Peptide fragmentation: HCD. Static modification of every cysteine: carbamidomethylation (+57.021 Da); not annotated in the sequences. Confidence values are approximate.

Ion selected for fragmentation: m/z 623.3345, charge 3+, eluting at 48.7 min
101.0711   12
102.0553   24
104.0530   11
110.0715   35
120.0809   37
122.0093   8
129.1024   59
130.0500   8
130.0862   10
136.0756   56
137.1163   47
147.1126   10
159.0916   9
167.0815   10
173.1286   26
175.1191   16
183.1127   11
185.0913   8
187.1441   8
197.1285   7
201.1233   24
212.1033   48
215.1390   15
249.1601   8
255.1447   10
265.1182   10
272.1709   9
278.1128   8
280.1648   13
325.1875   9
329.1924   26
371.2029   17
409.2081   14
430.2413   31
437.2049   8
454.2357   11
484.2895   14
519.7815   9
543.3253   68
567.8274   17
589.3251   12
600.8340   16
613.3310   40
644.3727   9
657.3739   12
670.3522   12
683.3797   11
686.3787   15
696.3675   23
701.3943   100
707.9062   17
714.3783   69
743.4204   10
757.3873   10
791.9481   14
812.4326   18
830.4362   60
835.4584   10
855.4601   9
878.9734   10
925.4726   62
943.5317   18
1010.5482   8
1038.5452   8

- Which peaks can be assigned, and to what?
  y1 175.12; y2 272.17; y3 329.19; y4 430.24; y5 543.33; y6 644.37; y7 701.39; y8 830.44; b3 371.20; b4 484.29; b5 613.33; b6 714.38; b8 925.47; b9(2+) 519.78; y2-NH3 255.14; y7-H2O 683.38; y8-H2O 812.43; b2-NH3(2+) 120.08; b6-H2O 696.37; b8-H2O(2+) 454.24; a6 686.38; int TL-CO 187.14; int TL-H2O 197.13; int PN 212.10; int TL 215.14; int PNL 325.19; E immonium 102.06

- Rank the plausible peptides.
  - RVDIETPNLEGTLTGPR | 99%

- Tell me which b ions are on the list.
  b3, b4, b5, b6, b8 and b9.

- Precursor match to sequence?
  The calculated m/z is 623.3339, so the error is +0.9 ppm.